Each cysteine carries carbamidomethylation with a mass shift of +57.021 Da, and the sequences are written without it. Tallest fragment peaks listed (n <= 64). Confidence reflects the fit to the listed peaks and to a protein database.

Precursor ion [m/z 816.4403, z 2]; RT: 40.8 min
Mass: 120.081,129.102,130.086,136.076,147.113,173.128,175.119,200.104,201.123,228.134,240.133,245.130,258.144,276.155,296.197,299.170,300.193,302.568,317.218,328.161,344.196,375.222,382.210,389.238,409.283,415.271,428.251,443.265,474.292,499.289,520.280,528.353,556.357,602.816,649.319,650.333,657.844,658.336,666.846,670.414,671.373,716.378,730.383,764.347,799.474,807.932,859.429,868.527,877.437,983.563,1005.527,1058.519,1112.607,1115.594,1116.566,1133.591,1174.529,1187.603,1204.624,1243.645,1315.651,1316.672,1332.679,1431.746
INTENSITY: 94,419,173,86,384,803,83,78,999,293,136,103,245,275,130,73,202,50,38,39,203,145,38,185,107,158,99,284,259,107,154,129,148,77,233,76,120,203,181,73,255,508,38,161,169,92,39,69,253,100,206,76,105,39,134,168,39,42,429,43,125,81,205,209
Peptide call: TVVQAQKLDEMLEK
Est. probability: 99%
Other candidates: none close
Modifications: none | Formula: C70H122N18O24S | Theoretical neutral mass: 1630.8600 Da | Mass error: +3.7 ppm | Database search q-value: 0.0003 | Neutral mass: 1630.866 Da | Stretches of unproven order: T1-V2
Identified fragments: b2 at 201.123, a2 at 173.128, y12^2+ at 716.378, y10 at 1204.624, y1-18 at 129.102, y1 at 147.113, int. VQ at 228.134, y2 at 276.155, y7 at 877.437, y2-18 at 258.144, y5 at 649.319, y12 at 1431.746, y8 at 1005.527, y11 at 1332.679, y11-17^2+ at 658.336, b3 at 300.193, y3 at 389.238, y11^2+ at 666.846, y1-17 at 130.086, y9 at 1133.591, y6 at 764.347, y4 at 520.280, y9-17 at 1116.566, y11-17 at 1315.651, y11-18^2+ at 657.844, b5 at 499.289, b10 at 1112.607, int. ML at 245.130, b9 at 983.563, b4 at 428.251, p-17^2+ at 807.932, int. QA at 200.104, y10^2+ at 602.816, int. VQA at 299.170, b8 at 868.527, b11 at 1243.645, y10-17 at 1187.603, int. QAQ at 328.161, y9-18 at 1115.594, y7-18 at 859.429

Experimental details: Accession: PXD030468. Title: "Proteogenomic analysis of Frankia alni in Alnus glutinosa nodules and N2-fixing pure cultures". Proteogenomic comparison of the nitrogen-fixing actinobacterium Frankia alni in symbiosis (Alnus glutinosa root nodules, 21 days after inoculation) with nitrogen-replete pure cultures grown on propionate and ammonium. Proteins were quantified by spectral counting to find those more or less abundant in nodules. Experimental condition: organism: Frankia alni; strain: ACN14a. Proteolysis was carried out with trypsin. Mass spectrometer: Q Exactive HF.